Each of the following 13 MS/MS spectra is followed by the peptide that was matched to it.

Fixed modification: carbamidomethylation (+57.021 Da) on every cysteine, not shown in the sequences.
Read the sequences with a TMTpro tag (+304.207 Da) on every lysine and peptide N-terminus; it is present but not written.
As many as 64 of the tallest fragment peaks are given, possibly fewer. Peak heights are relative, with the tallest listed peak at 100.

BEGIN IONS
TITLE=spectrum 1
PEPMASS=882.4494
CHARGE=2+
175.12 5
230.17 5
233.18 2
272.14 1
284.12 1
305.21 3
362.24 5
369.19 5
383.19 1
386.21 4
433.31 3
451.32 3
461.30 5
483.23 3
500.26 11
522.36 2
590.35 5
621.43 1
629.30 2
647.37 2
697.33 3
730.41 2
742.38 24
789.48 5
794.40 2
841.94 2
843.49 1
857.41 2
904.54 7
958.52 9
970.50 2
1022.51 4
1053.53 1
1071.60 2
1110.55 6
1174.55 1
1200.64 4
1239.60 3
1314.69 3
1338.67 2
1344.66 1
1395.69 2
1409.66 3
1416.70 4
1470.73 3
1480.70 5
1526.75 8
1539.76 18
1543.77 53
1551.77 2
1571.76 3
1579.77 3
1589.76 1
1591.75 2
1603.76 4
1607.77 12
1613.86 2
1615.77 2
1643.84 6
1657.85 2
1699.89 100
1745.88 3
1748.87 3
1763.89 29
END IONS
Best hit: GVEGM(ox)IDIENPNR 0.99
Elemental formula: C67[13C]7H123N19[15N]2O26S
Protein match: 28 kDa heat- and acid-stable phosphoprotein (PDAP1, A0A9F5IMZ8)
Position in protein: 78-90
Protein's organism: Python bivittatus
Interpreted peaks: precursor = 1763.89, y6 = 742.38, y4 = 500.26, b7-CH4SO = 958.52, y10-CH4SO = 1110.55, b3 = 590.35, y3-NH3 = 369.19, y1 = 175.12, b2 = 461.30, b1 = 362.24, y3 = 386.21, b9-CH4SO = 1200.64, b7 = 1022.51, a2 = 433.31, y4-NH3 = 483.23, y11-CH4SO = 1239.60, intact tag = 305.21, b12-H2O = 1571.76, b10-CH4SO = 1314.69, y7 = 857.41, b4 = 647.37, b5-CH4SO = 730.41, y8 = 970.50, y12-CH4SO = 1338.67, b8-CH4SO = 1071.60, y5 = 629.30, b5 = 794.40, y10 = 1174.55, b6-CH4SO = 843.49, y2-NH3 = 272.14, y9-CH4SO = 1053.53

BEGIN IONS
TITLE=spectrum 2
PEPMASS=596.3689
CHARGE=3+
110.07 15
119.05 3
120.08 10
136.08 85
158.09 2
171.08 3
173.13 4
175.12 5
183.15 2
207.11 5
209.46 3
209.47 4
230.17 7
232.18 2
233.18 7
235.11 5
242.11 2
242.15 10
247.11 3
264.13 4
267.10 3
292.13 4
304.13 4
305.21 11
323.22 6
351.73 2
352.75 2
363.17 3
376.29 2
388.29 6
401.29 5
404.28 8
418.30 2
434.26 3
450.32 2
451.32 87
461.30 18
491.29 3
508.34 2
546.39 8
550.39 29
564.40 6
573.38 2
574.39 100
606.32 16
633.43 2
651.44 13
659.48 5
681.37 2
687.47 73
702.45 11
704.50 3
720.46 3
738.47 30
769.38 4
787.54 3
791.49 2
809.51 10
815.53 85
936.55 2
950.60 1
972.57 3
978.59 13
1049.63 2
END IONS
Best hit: VGLIQYASTVK 0.99
Elemental formula: C70[13C]14H141N15[15N]4O22
Protein match: Matrilin-2 (MATN2, A0A9F2R6L1)
Position in protein: 87-97
Protein's organism: Python bivittatus
Interpreted peaks: b3 = 574.39, y1 = 451.32, b5 = 815.53, imm(Y) = 136.08, b4 = 687.47, y4 = 738.47, y2 = 550.39, b2 = 461.30, y3 = 651.44, b6 = 978.59, intact tag = 305.21, IQ internal = 242.15, y5 = 809.51, b1 = 404.28, a3 = 546.39, YA-CO internal = 207.11, a4 = 659.48, YA internal = 235.11, QY internal = 292.13, QY-CO internal = 264.13, y6 = 972.57, a5 = 787.54, QYA internal = 363.17, y4-H2O = 720.46, b7 = 1049.63, y3-H2O = 633.43, y5-H2O = 791.49, a1 = 376.29, a6 = 950.60

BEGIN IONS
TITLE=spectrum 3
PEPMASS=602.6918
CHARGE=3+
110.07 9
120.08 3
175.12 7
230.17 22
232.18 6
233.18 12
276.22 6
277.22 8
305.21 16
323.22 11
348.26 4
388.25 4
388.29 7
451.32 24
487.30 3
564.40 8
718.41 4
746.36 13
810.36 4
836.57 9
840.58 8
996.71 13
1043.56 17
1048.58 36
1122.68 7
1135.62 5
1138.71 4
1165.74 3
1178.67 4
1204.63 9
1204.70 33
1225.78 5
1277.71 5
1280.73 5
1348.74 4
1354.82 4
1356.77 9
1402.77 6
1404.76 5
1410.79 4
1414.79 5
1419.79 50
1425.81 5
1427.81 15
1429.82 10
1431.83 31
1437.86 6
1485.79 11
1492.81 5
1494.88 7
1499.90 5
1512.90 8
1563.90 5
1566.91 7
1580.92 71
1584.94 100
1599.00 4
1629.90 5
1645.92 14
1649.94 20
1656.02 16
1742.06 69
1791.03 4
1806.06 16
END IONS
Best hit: M(ox)ENDKLK 0.90
Elemental formula: C60[13C]21H139N13[15N]6O23S
Protein match: Homer protein homolog 2 (HOMER2, A0A9F5J372)
Position in protein: 100-106
Protein's organism: Python bivittatus
Interpreted peaks: y1 = 451.32, precursor = 1806.06, intact tag = 305.21, b4-CH4SO = 746.36, y3 = 996.71, y2 = 564.40, y5 = 1225.78, y6 = 1354.82, b5-CH4SO = 1178.67, b4 = 810.36

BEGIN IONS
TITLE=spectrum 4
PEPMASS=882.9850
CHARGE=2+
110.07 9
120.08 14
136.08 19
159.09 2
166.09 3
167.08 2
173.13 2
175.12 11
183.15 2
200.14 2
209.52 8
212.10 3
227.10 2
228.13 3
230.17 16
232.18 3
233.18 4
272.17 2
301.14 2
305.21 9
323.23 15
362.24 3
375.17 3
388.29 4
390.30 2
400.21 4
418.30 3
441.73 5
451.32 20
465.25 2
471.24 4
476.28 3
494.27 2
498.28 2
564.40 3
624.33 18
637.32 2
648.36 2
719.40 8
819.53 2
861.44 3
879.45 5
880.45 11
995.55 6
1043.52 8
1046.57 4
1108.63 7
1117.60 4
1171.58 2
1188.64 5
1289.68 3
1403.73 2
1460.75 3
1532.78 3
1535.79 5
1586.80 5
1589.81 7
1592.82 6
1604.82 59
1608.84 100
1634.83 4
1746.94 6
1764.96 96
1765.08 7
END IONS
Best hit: GNTAAYLLYAFTR 0.99
Elemental formula: C76[13C]7H126N18[15N]2O22
Protein match: Arginine--tRNA ligase, cytoplasmic (RARS, A0A9F2KUR9)
Position in protein: 531-543
Protein's organism: Python bivittatus
Interpreted peaks: precursor = 1764.96, imm(Y) = 136.08, imm(F) = 120.08, y1 = 175.12, intact tag = 305.21, b5 = 719.40, b8 = 1108.63, b7 = 995.55, y10 = 1188.64, y8 = 1046.57, y9 = 1117.60, b1 = 362.24, y11 = 1289.68, b2 = 476.28, y12 = 1403.73, b4 = 648.36, y4 = 494.27

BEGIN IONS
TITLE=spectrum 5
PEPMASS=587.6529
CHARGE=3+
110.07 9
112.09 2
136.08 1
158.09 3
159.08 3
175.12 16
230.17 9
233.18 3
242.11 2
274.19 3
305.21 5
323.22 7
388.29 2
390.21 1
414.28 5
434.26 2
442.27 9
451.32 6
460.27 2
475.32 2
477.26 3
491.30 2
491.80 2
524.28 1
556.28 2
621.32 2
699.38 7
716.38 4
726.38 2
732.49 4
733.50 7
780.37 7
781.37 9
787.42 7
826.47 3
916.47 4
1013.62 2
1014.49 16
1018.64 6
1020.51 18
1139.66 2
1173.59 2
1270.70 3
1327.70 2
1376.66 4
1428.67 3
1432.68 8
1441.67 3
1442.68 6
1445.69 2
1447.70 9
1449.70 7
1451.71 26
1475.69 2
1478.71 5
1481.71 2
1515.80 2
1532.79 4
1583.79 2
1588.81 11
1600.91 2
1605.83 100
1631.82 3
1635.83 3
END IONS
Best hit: EKDTGMTGSAR 0.90
Elemental formula: C60[13C]14H127N17[15N]4O25S
Protein match: Peflin (PEF1, A0A9F2MVH5)
Position in protein: 254-264
Protein's organism: Python bivittatus
Interpreted peaks: y1 = 175.12, y8 = 780.37, intact tag = 305.21, y1-NH3 = 158.09, b6 = 1270.70, b3²⁺ 13C = 491.80, b3²⁺ = 491.30, y10 = 1327.70, b5 = 1139.66, b1 = 434.26, imm(R-NH3) = 112.09, b9 = 1515.80, y4 = 390.21

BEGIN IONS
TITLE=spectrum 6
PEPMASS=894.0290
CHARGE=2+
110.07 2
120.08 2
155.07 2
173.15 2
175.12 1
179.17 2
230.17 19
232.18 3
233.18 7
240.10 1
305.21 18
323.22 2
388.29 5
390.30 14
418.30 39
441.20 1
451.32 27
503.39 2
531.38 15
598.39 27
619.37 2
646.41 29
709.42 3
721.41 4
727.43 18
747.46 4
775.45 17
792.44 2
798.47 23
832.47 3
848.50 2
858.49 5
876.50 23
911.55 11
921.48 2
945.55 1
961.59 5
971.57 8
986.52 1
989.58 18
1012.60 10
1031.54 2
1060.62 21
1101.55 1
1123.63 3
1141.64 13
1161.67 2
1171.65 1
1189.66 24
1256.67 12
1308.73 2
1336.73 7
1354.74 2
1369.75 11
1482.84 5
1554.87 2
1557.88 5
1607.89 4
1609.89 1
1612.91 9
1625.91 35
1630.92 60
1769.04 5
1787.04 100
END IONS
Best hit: LIDETLAEFK 0.99
Elemental formula: C70[13C]14H137N13[15N]4O24
Protein match: hexokinase (HK1, A0A9F2KVR1)
Position in protein: 469-478
Protein's organism: Python bivittatus
Interpreted peaks: precursor = 1787.04, b1 = 418.30, b3 = 646.41, y2 = 598.39, y1 = 451.32, b8 = 1189.66, y4 = 798.47, b5 = 876.50, b7 = 1060.62, intact tag = 305.21, y3 = 727.43, b6 = 989.58, b4 = 775.45, b2 = 531.38, a1 = 390.30, y7 = 1141.64, y8 = 1256.67, y9 = 1369.75, y5 = 911.55, y6 = 1012.60, b6-H2O = 971.57, b9 = 1336.73, b5-H2O = 858.49, a6 = 961.59, a4 = 747.46, y7-H2O = 1123.63, y3-H2O = 709.42, a2 = 503.39, a5 = 848.50, a9 = 1308.73, a8 = 1161.67, imm(F) = 120.08, b8-H2O = 1171.65

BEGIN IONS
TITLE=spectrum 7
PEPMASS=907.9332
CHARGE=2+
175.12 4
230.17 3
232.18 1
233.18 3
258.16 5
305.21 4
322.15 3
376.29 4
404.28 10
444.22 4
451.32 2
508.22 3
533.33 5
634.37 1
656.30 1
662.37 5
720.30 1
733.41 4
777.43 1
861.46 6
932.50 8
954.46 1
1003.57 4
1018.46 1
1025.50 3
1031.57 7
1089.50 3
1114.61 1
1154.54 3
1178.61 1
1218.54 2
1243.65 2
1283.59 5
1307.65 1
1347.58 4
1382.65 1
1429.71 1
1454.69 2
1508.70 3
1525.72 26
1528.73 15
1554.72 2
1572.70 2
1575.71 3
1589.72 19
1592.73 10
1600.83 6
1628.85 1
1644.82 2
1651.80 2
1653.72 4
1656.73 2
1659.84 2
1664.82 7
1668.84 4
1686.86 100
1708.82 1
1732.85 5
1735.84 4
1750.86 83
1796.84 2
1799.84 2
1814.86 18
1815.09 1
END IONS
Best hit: VEEAQAVM(ox)EGEM(ox)R 0.90
Elemental formula: C67[13C]7H124N18[15N]2O28S2
Protein match: MICOS complex subunit MIC60 (IMMT, A0A9F2RAL8)
Position in protein: 472-484
Protein's organism: Python bivittatus
Interpreted peaks: precursor = 1814.86, b1 = 404.28, b6 = 932.50, b7 = 1031.57, b5 = 861.46, b3 = 662.37, y2-CH4SO = 258.16, b2 = 533.33, a1 = 376.29, a7 = 1003.57, y1 = 175.12, y12-CH4SO = 1347.58, y4-CH4SO = 444.22, b4 = 733.41, intact tag = 305.21, y10-CH4SO = 1089.50, y4 = 508.22, y2 = 322.15, y11-CH4SO = 1218.54, b9-CH4SO = 1243.65, b11-CH4SO = 1429.71, y6-CH4SO = 720.30, b8-CH4SO = 1114.61, b9 = 1307.65, y9-CH4SO = 1018.46, a3 = 634.37, b8 = 1178.61

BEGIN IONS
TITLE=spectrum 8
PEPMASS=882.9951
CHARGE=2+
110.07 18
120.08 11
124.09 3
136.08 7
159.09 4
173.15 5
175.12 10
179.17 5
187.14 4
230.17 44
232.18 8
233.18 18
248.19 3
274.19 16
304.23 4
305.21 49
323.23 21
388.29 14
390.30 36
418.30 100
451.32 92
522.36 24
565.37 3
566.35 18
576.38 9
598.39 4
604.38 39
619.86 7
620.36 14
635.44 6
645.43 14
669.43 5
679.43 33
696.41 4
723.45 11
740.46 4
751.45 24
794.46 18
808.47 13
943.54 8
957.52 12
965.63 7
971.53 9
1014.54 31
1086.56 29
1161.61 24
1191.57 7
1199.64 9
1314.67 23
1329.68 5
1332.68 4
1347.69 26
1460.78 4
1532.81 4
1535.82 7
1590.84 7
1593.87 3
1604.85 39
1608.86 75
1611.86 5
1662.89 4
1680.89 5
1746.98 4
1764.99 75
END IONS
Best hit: LWFGYDLDK 0.99
Elemental formula: C73[13C]14H127N13[15N]4O21
Protein match: Glutathione hydrolase 5 proenzyme isoform X1 (GGT5, A0A9F5J2L0)
Position in protein: 446-454
Protein's organism: Python bivittatus
Interpreted peaks: b1 = 418.30, y1 = 451.32, precursor = 1764.99, intact tag = 305.21, b2 = 604.38, a1 = 390.30, y3 = 679.43, y6 = 1014.54, b6 = 1086.56, y8 = 1347.69, b3 = 751.45, y7 = 1161.61, b8 = 1314.67, y4 = 794.46, y2 = 566.35, b4 = 808.47, y5 = 957.52, imm(F) = 120.08, a3 = 723.45, a2 = 576.38, b5 = 971.53, b7 = 1199.64, a5 = 943.54, imm(Y) = 136.08, y8-H2O = 1329.68, imm(W) = 159.09

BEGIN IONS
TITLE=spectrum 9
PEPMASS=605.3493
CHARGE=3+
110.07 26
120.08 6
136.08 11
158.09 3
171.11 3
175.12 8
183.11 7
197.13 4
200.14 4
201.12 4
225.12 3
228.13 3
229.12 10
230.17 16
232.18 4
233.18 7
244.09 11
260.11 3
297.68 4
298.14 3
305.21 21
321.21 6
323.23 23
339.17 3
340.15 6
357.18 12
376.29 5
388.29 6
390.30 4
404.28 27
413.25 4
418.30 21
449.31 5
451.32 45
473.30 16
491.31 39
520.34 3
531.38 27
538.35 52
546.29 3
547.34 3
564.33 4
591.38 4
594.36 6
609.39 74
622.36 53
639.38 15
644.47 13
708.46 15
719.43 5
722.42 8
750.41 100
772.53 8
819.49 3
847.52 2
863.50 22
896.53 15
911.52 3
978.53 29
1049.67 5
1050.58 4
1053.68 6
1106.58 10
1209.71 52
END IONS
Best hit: VSMQLDQVASK 0.99
Elemental formula: C66[13C]14H138N16[15N]4O24S
Protein match: Early endosome antigen 1 (EEA1, A0A9F5MV58)
Position in protein: 749-759
Protein's organism: Python bivittatus
Interpreted peaks: b4 = 750.41, y3 = 609.39, b3 = 622.36, y2 = 538.35, y1 = 451.32, b2 = 491.31, b6 = 978.53, b1 = 404.28, b5 = 863.50, intact tag = 305.21, b2-H2O = 473.30, y4 = 708.46, QLD internal = 357.18, DQ internal = 244.09, b7 = 1106.58, LD internal = 229.12, a4 = 722.42, a3 = 594.36, a1 = 376.29, QV-CO internal = 200.14, y3-H2O = 591.38, LD-CO internal = 201.12, QV internal = 228.13, y5-NH3 = 819.49, MQ internal = 260.11, VA internal = 171.11, y2-H2O = 520.34

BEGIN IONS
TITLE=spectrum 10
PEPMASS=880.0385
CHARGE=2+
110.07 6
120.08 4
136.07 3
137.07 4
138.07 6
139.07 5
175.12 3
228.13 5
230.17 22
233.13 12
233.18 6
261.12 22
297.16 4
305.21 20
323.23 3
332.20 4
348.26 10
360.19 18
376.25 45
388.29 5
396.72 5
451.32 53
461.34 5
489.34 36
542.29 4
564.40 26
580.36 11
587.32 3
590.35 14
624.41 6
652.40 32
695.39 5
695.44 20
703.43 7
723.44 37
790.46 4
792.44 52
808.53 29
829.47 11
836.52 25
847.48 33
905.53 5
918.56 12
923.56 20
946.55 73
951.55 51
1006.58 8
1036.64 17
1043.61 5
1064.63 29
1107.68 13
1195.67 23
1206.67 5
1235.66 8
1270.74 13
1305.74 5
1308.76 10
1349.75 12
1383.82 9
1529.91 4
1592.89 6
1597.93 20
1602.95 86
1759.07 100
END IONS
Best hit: ALYAIDLMLK 0.99
Elemental formula: C70[13C]14H141N13[15N]4O20S
Protein match: Tubulin--tyrosine ligase-like protein 12 (TTLL12, A0A9F2QVR5)
Position in protein: 613-622
Protein's organism: Python bivittatus
Interpreted peaks: precursor = 1759.07, y1 = 451.32, b6 = 951.55, b1 = 376.25, b4 = 723.44, b2 = 489.34, b3 = 652.40, y4 = 808.53, b7 = 1064.63, y2 = 564.40, b5 = 836.52, b8 = 1195.67, y5 = 923.56, intact tag = 305.21, y3 = 695.44, y6 = 1036.64, y8 = 1270.74, y7 = 1107.68, b9 = 1308.76, a1 = 348.26, y9 = 1383.82, a3 = 624.41, a2 = 461.34

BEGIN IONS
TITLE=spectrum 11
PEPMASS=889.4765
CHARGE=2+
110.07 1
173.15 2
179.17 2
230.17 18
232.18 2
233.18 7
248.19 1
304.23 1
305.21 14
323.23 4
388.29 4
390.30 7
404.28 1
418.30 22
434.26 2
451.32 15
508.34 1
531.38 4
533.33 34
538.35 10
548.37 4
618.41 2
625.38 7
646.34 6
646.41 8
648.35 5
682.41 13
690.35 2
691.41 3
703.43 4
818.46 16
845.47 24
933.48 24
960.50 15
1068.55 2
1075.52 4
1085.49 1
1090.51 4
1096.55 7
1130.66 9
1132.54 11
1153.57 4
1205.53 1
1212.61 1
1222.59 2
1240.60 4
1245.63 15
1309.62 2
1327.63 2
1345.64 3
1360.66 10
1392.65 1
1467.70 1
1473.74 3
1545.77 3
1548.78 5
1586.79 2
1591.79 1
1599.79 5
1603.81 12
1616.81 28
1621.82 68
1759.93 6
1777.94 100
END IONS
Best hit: LDLGDDYGSSK 0.99
Elemental formula: C65[13C]14H126N14[15N]4O27
Protein match: ATP-dependent RNA helicase DHX15 (DHX15, A0A9F2NR60)
Position in protein: 7-17
Protein's organism: Python bivittatus
Interpreted peaks: precursor = 1777.94, b2 = 533.33, b6 = 933.48, y5 = 845.47, b1 = 418.30, b5 = 818.46, y6 = 960.50, y9 = 1245.63, y1 = 451.32, intact tag = 305.21, y4 = 682.41, y8 = 1132.54, y2 = 538.35, y10 = 1360.66, b3 = 646.41, a1 = 390.30, b7 = 1096.55, y3 = 625.38, b9 = 1240.60, b4 = 703.43, b8 = 1153.57, y7 = 1075.52, b10 = 1327.63, a7 = 1068.55, a3 = 618.41, b10-H2O = 1309.62, b9-H2O = 1222.59, a9 = 1212.61

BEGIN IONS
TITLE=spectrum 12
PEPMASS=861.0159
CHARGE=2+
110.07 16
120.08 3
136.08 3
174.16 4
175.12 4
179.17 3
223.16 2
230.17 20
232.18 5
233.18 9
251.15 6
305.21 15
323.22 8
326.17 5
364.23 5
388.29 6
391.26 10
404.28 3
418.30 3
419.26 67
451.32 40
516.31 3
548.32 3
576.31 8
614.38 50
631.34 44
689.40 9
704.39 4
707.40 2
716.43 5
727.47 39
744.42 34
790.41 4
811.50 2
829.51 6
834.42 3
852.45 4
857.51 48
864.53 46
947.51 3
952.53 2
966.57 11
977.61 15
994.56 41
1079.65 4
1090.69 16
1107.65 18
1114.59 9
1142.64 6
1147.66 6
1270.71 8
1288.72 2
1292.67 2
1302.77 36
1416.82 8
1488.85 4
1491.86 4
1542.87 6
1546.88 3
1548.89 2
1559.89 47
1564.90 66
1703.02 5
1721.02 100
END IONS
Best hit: NPDLLHLYK 0.99
Elemental formula: C68[13C]14H131N15[15N]4O20
Protein match: ADP-ribosylhydrolase ARH1 (ADPRH, A0A9F2R826)
Position in protein: 78-86
Protein's organism: Python bivittatus
Interpreted peaks: precursor = 1721.02, b1 = 419.26, y2 = 614.38, b5 = 857.51, y4 = 864.53, b3 = 631.34, b6 = 994.56, y1 = 451.32, y3 = 727.47, y8 = 1302.77, b4 = 744.42, b7 = 1107.65, y6 = 1090.69, imm(H) = 110.07, intact tag = 305.21, y5 = 977.61, a6 = 966.57, a1 = 391.26, PDLLHL internal = 689.40, b8 = 1270.71, PDLLH internal = 576.31, a5 = 829.51, LH internal = 251.15, LLH internal = 364.23, a4 = 716.43, PDL internal = 326.17, a7 = 1079.65, b2 = 516.31, imm(Y) = 136.08, LH-CO internal = 223.16

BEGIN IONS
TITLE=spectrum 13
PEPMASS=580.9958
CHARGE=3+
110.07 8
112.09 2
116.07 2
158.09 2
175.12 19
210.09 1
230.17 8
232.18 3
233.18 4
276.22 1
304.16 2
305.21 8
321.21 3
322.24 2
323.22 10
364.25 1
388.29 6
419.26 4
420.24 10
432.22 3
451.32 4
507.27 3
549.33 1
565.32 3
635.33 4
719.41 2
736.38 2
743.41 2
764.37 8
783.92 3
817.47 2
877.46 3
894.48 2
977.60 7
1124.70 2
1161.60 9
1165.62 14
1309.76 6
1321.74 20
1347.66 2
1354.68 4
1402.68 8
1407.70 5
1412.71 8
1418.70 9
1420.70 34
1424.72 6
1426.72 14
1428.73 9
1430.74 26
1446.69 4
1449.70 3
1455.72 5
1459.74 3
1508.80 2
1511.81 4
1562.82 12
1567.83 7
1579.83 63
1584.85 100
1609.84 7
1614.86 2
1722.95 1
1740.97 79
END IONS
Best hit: DSQELKQER 0.90
Elemental formula: C61[13C]14H127N17[15N]4O25
Protein match: Cdc42-interacting protein 4 isoform X1 (TRIP10, A0A9F2R1S9)
Position in protein: 105-113
Protein's organism: Python bivittatus
Interpreted peaks: precursor = 1740.97, y8 = 1321.74, y1 = 175.12, b1 = 420.24, b4 = 764.37, intact tag = 305.21, y5 = 977.60, b6 = 1309.76, b3 = 635.33, b5 = 877.46, y3 = 432.22, b2 = 507.27, y1-NH3 = 158.09, imm(R-NH3) = 112.09, a4 = 736.38, y2 = 304.16, b7²⁺ = 719.41

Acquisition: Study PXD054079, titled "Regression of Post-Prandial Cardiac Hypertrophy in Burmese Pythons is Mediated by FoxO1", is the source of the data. The sample under study is from Python bivittatus. The digestion used trypsin. Instrument for these spectra: Q Exactive HF-X. Fragments with a clear isotope pattern were recalculated as singly charged ions.